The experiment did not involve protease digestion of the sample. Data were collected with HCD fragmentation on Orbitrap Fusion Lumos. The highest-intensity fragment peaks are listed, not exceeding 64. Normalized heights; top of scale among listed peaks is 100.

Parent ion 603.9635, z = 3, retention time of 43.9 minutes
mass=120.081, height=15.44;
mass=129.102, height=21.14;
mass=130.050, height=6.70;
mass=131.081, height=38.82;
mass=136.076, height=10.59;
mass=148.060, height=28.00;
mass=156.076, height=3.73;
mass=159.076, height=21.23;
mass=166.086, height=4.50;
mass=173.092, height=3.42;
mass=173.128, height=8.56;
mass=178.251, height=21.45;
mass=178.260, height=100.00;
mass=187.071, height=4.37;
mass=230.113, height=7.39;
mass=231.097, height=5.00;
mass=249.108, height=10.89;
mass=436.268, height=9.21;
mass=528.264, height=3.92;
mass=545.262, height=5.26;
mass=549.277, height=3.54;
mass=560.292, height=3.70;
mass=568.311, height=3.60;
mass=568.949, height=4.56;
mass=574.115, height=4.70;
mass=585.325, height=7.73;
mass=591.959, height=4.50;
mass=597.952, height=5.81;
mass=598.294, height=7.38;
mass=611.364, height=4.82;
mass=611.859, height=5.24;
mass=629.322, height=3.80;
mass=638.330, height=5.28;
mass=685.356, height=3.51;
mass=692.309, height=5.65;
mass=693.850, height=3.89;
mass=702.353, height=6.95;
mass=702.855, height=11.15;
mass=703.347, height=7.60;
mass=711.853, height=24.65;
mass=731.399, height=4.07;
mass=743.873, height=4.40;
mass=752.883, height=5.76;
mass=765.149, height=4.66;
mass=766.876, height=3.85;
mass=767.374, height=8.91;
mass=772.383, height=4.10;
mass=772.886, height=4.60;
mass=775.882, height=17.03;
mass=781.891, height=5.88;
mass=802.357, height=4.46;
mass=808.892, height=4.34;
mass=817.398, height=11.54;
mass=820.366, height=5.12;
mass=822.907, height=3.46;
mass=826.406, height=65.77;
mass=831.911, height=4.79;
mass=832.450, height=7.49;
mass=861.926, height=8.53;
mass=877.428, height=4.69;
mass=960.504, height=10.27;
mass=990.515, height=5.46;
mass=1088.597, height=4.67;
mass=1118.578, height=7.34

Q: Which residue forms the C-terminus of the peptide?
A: Residue: glutamate (E).

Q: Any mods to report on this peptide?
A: The answer is no.

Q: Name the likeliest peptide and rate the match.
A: SATQFRWIQKGEETE
Conf.: almost certain

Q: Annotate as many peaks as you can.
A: imm. F = 120.081 | y(1)-H2O = 130.050 | a(2) = 131.081 | y(1) = 148.060 | b(2) = 159.076 | int. AT = 173.092 | int. GE = 187.071 | int. TQ = 230.113 | y(2)-H2O = 231.097 | y(2) = 249.108 | y(6) = 692.309 | y(11)-NH3++ = 703.347 | y(11)++ = 711.853 | y(12)-H2O++ = 766.876 | y(12)-NH3++ = 767.374 | b(13)-H2O++ = 772.383 | b(13)-H2O++ isotope = 772.886 | y(12)++ = 775.882 | y(7)-H2O = 802.357 | y(13)-H2O++ = 817.398 | y(7) = 820.366 | b(14)-H2O++ = 822.907 | y(13)++ = 826.406 | b(14)++ = 831.911 | y(14)++ = 861.926 | b(7) = 877.428 | b(8) = 990.515 | b(9) = 1118.578

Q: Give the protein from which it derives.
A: Reelin (RELN, P78509), residues 3202 to 3216.

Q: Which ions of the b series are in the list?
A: b2, b7, b8, b9 and b14.